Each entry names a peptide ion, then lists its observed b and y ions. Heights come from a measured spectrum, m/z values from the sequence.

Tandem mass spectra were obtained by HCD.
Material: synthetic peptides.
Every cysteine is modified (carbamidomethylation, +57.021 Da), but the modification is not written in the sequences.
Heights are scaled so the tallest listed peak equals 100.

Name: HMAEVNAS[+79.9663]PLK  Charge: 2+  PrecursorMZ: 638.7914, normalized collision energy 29
147.113	18	y1
260.197	4	y2
269.107	100	b2
340.144	9	b3
357.250	28	y3
469.186	10	b4
524.248	4	y4
568.255	9	b5
682.298	5	b6
709.328	6	y6
753.335	5	b7
808.396	8	y7
937.439	6	y8
1008.476	50	y9
1139.517	26	y10

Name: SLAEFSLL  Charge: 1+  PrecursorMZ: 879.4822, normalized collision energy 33
132.102	2	y1
201.123	96	b2
245.186	30	y2
272.160	100	b3
332.218	8	y3
401.203	94	b4
479.286	9	y4
548.271	25	b5
608.329	2	y5
635.304	16	b6
748.388	4	b7

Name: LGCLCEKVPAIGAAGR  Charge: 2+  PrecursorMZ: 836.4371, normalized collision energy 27
175.119	3	y1
232.140	2	y2
303.178	2	y3
331.143	16	b3
374.215	1	y4
431.236	12	y5
444.228	4	b4
544.320	3	y6
604.258	4	b5
614.827	7	y12++
671.369	9	y13++
712.410	100	y8
733.301	9	b6
751.384	13	y14++
779.895	12	y15++
811.478	30	y9
861.396	10	b7
939.573	20	y10
960.464	43	b8
1068.616	15	y11
1128.554	2	b10
1228.647	15	y12
1241.638	4	b11
1341.731	3	y13

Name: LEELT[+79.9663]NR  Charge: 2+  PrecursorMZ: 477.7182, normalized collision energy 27
175.119	5	y1
243.134	100	b2
289.162	20	y2
292.134	2	y4++
356.655	2	y5++
421.176	3	y6++
470.176	8	y3
583.260	11	y4
712.303	51	y5
841.345	25	y6

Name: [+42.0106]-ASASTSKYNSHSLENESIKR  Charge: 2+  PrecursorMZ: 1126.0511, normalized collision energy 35
175.119	89	y1
201.087	25	b2
272.124	70	b3
303.214	18	y2
359.156	31	b4
416.298	8	y3
503.330	50	y4
632.373	17	y5
707.358	6	y12++
746.416	48	y6
788.889	8	y13++
838.394	32	b8
852.937	28	y14++
875.458	35	y7
896.453	29	y15++
946.977	19	y16++
952.437	13	b9
988.542	41	y8
990.493	21	y17++
1026.011	11	y18++
1039.469	9	b10
1069.527	20	y19++
1075.574	100	y9
1176.528	13	b11
1212.633	63	y10
1263.560	8	b12
1299.665	63	y11
1413.708	60	y12
1505.687	8	b14
1576.771	68	y13
1704.866	9	y14
1791.898	6	y15

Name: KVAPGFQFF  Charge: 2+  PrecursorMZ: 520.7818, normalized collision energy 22
166.086	42	y1
228.171	4	b2
299.208	66	b3
313.155	58	y2
364.708	14	b7++
396.261	2	b4
438.242	16	b8++
441.213	5	y3
453.282	3	b5
600.350	15	b6
645.303	2	y5
728.409	88	b7
742.356	100	y6
813.393	11	y7
875.477	51	b8

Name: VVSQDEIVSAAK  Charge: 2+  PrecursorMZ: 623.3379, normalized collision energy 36
147.113	22	y1
199.144	81	b2
218.150	23	y2
286.176	12	b3
289.187	19	y3
376.219	96	y4
475.287	55	y5
529.262	3	b5
588.372	23	y6
717.414	33	y7
832.441	82	y8
960.500	18	y9
1047.532	100	y10
1146.600	8	y11

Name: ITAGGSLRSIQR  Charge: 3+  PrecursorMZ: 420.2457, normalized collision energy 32
175.119	12	y1
215.139	6	b2
303.178	1	y2
458.770	2	y8++
487.281	21	y9++
503.294	6	y4
522.799	91	y10++
573.323	100	y11++
843.468	2	b9

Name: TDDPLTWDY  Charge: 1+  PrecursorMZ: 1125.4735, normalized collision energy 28
217.082	2	b2
297.108	5	y2
332.109	24	b3
429.162	44	b4
483.187	9	y3
542.246	46	b5
584.235	16	y4
643.293	100	b6
697.319	1	y5
794.372	45	y6
829.373	56	b7
909.399	4	y7
944.400	13	b8

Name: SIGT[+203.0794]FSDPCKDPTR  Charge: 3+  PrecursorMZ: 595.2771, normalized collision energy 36
175.119	10	y1
201.123	23	b2
258.145	11	b3
373.219	100	y3
437.216	23	y7++
488.246	14	y4
538.245	8	y9++
611.780	4	y10++
616.341	3	y5
873.425	96	y7
988.452	8	y8
1075.484	21	y9
1222.552	9	y10

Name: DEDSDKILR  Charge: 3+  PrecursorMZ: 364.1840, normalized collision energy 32
175.119	80	y1
245.077	8	b2
265.195	14	y4++
288.203	100	y2
322.708	12	y5++
366.224	25	y6++
401.287	80	y3
423.738	21	y7++
529.382	31	y4
644.409	17	y5
731.441	8	y6

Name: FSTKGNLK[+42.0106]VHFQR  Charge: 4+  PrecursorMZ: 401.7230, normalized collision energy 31
175.119	26	y1
235.108	3	b2
294.156	37	y4++
303.178	19	y2
343.690	10	y5++
423.579	32	y10+++
428.743	27	y6++
450.246	72	y3
457.261	9	y11+++
485.285	27	y7++
486.272	46	y12+++
542.307	12	y8++
570.817	96	y9++
587.305	100	y4
634.865	35	y10++
686.373	69	y5
856.479	33	y6
969.563	9	y7
1140.627	10	y9

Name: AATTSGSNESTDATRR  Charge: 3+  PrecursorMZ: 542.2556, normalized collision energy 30
143.081	16	b2
244.129	8	b3
252.156	3	y4++
403.709	3	y7++
468.231	5	y8++
489.230	7	b6
503.305	3	y4
525.252	2	y9++
568.768	6	y10++
597.279	40	y11++
640.795	100	y12++
691.319	62	y13++
741.843	69	y14++
777.361	6	y15++